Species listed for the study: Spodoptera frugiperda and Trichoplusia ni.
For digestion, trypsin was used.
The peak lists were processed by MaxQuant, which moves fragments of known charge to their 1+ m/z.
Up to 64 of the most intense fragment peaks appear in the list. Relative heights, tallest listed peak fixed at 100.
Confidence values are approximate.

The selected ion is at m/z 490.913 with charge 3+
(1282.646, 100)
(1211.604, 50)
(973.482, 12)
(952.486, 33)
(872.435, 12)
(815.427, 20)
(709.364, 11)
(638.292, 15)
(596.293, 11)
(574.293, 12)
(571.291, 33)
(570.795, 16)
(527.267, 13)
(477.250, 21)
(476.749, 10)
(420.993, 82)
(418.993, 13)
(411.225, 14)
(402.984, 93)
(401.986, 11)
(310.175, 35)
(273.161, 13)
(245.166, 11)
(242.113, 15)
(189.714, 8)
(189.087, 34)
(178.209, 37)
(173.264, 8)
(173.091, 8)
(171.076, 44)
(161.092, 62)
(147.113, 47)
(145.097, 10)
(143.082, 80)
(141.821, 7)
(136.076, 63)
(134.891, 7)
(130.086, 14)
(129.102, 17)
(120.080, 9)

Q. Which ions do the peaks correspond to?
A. 1282.65 is y11+, 143.08 is int AA, 136.08 is immonium Y, 161.09 is a2+, 1211.60 is y10+, 147.11 is y1+, 171.08 is b2-H2O+, 310.18 is y2+, 189.09 is b2+, 952.49 is y7+, 815.43 is y6+, 129.10 is y1-H2O+, 570.80 is y9++, 638.29 is b7-H2O+, 242.11 is b3-H2O+, 411.23 is y3+, 130.09 is y1-NH3+, 527.27 is y8++, 574.29 is y4+, 145.10 is int TA-CO, 476.75 is y7++, 173.09 is int TA

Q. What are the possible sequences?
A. STAASTHQLYTYK (0.99)